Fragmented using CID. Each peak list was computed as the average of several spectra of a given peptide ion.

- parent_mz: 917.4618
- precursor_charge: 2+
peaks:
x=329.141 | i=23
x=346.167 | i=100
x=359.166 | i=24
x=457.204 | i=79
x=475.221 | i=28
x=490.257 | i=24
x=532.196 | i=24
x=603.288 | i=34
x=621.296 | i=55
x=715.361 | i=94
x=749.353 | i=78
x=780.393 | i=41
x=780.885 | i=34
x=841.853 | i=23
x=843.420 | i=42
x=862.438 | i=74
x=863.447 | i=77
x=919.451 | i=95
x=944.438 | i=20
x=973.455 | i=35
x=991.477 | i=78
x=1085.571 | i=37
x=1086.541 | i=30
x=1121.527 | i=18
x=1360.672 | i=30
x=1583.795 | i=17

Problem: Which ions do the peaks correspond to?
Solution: y3 346.167, y6 715.361, y7 843.420, b5 621.296, b6 749.353, b7 862.438, b8 991.477, b11 1360.672, y3-NH3 329.141, b3-H2O 359.166, b5-H2O 603.288, b7+i 863.447

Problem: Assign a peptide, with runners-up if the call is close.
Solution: FQTMLQLEQQIQAQQ [secure]

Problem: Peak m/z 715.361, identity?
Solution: m/z 715.361 represents y6, namely the last 6 residues (QIQAQQ), charge 1+.